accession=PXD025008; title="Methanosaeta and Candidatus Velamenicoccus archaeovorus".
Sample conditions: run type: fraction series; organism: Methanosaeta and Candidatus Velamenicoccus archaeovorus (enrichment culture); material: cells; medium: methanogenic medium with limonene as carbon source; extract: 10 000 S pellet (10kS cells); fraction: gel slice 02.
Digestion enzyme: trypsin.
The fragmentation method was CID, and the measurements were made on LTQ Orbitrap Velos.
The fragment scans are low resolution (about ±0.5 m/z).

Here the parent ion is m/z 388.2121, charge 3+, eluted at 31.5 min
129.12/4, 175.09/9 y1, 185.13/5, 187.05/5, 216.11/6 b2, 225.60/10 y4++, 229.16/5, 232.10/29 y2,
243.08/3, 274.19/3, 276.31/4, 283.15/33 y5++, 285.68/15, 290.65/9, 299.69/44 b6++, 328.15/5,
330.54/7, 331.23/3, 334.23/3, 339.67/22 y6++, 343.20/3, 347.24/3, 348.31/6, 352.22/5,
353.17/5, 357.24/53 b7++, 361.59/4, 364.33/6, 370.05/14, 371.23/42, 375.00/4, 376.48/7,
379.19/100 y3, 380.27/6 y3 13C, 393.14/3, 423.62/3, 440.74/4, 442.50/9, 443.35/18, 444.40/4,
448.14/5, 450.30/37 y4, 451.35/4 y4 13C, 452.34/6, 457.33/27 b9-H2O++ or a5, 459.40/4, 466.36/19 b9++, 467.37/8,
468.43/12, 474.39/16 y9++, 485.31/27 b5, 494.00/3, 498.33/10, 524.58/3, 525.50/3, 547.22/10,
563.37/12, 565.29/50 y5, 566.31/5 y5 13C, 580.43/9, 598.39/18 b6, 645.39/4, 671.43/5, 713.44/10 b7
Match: SKTPALDAFGR
Probability correct: 99%
Alternatives: none close
Molecular formula: C51H83N15O16
Calculated mass: 1161.6142 Da
Precursor error: +0.2 ppm
Share of listed intensity explained: 63%
Bond coverage: 7 of 10
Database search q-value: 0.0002
Measured neutral mass: 1161.614 Da